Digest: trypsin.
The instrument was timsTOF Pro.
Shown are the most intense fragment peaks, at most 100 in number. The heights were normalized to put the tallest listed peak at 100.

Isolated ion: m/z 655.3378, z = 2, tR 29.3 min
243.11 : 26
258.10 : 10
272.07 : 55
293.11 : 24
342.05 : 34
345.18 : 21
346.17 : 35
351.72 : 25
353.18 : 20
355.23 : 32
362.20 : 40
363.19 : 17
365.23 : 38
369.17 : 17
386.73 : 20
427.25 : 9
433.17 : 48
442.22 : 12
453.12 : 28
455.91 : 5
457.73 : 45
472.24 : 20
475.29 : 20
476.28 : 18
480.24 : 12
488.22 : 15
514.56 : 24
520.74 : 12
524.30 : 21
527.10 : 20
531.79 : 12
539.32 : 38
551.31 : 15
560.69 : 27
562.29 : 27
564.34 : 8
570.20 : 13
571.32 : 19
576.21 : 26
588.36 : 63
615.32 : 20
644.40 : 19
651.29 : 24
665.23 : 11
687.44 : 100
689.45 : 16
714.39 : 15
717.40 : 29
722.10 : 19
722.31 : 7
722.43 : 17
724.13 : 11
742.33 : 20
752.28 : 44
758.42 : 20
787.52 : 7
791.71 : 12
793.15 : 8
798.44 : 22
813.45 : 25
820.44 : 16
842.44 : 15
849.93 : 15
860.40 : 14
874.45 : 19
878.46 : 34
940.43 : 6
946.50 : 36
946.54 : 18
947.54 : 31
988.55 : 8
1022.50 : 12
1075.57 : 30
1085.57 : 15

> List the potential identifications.
1. AYEC[+57.0215]VVLLQSK [very high, 99%]

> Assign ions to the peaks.
345.18 is y(3)-17, 362.20 is y(3), 475.29 is y(4), 588.36 is y(5), 687.44 is y(6), 722.31 is b(6), 946.54 is y(8), 1075.57 is y(9)